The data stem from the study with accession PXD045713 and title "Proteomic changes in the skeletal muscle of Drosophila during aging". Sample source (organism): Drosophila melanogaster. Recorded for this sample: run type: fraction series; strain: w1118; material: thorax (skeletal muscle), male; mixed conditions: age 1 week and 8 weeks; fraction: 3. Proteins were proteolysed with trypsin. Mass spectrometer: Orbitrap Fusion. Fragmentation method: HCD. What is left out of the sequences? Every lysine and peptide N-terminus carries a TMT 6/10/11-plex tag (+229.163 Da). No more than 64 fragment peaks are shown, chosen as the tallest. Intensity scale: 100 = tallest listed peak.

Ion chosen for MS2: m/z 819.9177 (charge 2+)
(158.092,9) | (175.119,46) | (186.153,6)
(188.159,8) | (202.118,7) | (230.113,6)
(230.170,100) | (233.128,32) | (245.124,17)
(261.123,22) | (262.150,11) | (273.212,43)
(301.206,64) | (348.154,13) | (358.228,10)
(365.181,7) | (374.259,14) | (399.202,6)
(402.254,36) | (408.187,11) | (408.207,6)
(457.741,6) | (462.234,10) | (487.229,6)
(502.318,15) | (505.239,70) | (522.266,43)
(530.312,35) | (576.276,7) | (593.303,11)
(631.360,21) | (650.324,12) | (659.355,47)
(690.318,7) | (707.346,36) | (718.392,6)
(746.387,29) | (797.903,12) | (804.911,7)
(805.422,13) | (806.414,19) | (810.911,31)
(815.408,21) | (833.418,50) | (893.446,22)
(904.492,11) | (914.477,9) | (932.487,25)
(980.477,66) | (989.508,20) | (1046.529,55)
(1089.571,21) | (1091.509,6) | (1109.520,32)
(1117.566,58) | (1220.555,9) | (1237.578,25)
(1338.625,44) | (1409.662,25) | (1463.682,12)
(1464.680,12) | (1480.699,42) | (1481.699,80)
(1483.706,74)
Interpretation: ATQESSVGGAPYSR
Est. probability: 99%
PTMs: only the fixed ones | Elemental formula: C66[13C]4H112N19[15N]O25 | Precursor error: -0.2 ppm | Share of listed intensity explained: 80% | Protein: Nahoda protein (nahoda, Q9GP66) | Precursor neutral mass: 1637.821 Da | Residues the ladder does not order: P11-Y12
Assigned peaks:
158.092	y1-NH3
175.119	y1
202.118	internal TQ-CO
230.113	internal TQ
230.170	cleaved tag
233.128	internal PY-CO
245.124	y2-NH3
261.123	internal PY
262.150	y2
273.212	a1
301.206	b1
348.154	internal PYS
374.259	a2
402.254	b2
408.187	y3-NH3
502.318	a3
505.239	y4-NH3
522.266	y4
530.312	b3
576.276	y5-NH3
593.303	y5
631.360	a4
650.324	y6
659.355	b4
690.318	y7-NH3
707.346	y7
718.392	a5
746.387	b5
805.422	a6
806.414	y8
810.911	prec-H2O^2
815.408	b6-H2O
833.418	b6
893.446	y9
904.492	a7
914.477	b7-H2O
932.487	b7
980.477	y10
989.508	b8
1046.529	b9
1089.571	a10
1091.509	y11-H2O
1109.520	y11
1117.566	b10
1220.555	y12-NH3
1237.578	y12
1338.625	y13